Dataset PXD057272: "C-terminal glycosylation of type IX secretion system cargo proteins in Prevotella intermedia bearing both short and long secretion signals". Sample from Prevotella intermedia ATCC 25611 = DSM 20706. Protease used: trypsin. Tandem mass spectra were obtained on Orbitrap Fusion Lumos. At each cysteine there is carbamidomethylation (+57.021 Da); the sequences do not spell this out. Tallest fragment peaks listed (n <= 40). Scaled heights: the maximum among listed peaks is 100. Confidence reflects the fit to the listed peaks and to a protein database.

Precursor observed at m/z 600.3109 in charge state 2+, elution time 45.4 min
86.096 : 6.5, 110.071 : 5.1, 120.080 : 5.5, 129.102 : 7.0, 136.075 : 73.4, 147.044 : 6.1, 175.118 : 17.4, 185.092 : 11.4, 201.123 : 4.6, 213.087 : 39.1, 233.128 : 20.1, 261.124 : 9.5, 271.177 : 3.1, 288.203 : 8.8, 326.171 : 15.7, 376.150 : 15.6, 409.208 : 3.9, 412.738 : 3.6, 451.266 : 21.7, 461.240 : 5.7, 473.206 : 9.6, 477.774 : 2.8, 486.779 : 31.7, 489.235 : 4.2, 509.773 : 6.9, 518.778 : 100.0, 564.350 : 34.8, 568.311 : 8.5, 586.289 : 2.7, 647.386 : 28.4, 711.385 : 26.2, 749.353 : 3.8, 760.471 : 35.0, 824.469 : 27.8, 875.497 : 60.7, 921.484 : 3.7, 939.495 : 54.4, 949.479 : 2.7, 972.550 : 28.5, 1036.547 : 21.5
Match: YPDLM[+15.9949]LYLR
Certainty: confident
Other possibilities: none
Mods: oxidation on M5
Molecular formula: C56H86N12O15S
Monoisotopic mass: 1198.6056 Da
Matched intensity: 95%
Bonds covered: 8 of 8
Observed mass: 1198.607 Da
Peak identities:
86.096 : 6.5 (imm. L/I), 110.071 : 5.1 (unknown), 120.080 : 5.5 (unknown), 129.102 : 7.0 (unknown), 136.075 : 73.4 (imm. Y), 147.044 : 6.1 (unknown), 175.118 : 17.4 (y1), 185.092 : 11.4 (int(PD-CO)), 201.123 : 4.6 (unknown), 213.087 : 39.1 (int(PD)), 233.128 : 20.1 (a2), 261.124 : 9.5 (b2), 271.177 : 3.1 (y2-NH3), 288.203 : 8.8 (y2), 326.171 : 15.7 (int(PDL)), 376.150 : 15.6 (b3), 409.208 : 3.9 (unknown), 412.738 : 3.6 (y6^2), 451.266 : 21.7 (y3), 461.240 : 5.7 (a4), 473.206 : 9.6 (int(PDLM[+15.9949])), 477.774 : 2.8 (unknown), 486.779 : 31.7 (y8-CH4SO^2), 489.235 : 4.2 (b4), 509.773 : 6.9 (y8-H2O^2), 518.778 : 100.0 (y8^2), 564.350 : 34.8 (y4), 568.311 : 8.5 (precursor-CH4SO^2), 586.289 : 2.7 (int(PDLM[+15.9949]L)), 647.386 : 28.4 (y5-CH4SO), 711.385 : 26.2 (y5), 749.353 : 3.8 (b6), 760.471 : 35.0 (y6-CH4SO), 824.469 : 27.8 (y6), 875.497 : 60.7 (y7-CH4SO), 921.484 : 3.7 (y7-H2O), 939.495 : 54.4 (y7), 949.479 : 2.7 (unknown), 972.550 : 28.5 (y8-CH4SO), 1036.547 : 21.5 (y8)